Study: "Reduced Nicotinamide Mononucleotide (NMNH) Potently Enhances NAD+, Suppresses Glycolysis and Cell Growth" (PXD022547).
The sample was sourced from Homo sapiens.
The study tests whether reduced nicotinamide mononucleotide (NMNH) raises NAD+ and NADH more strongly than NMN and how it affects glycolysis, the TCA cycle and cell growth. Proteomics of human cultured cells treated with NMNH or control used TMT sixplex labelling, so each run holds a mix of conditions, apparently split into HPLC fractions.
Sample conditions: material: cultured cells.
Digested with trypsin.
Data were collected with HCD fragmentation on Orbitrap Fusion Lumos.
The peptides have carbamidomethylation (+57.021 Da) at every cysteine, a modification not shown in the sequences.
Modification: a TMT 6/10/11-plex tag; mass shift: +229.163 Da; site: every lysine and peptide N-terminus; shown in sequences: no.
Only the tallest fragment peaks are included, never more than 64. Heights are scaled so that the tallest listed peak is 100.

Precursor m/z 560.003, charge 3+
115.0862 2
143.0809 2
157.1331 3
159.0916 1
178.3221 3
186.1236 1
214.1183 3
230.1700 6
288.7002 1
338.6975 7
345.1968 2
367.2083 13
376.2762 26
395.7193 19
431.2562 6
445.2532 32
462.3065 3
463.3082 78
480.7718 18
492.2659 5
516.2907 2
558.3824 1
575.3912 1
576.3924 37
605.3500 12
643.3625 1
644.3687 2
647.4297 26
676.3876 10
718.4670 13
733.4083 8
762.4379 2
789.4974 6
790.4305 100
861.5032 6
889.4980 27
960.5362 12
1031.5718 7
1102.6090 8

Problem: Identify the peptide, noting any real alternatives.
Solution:
#1 DFLAGGVAAAISK - very high

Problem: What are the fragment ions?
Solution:
y1	376.2762
y2	463.3082
y3	576.3924
y3(2+)	288.7002
y4	647.4297
y5	718.4670
y6	789.4974
b1	345.1968
b2	492.2659
b3	605.3500
b4	676.3876
b5	733.4083
b6	790.4305
b7	889.4980
b8	960.5362
b9	1031.5718
b10	1102.6090
y3-H2O	558.3824
a6	762.4379
a7	861.5032
int. AA-CO	115.0862
int. AA	143.0809
int. GGV	214.1183
intact tag	230.1700

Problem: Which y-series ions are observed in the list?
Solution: y1, y2, y3, y4, y5 and y6.

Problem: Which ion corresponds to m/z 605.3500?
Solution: Peak at m/z 605.3500, assigned b3: the first 3 residues (DFL), charge 1+.

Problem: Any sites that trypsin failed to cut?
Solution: None.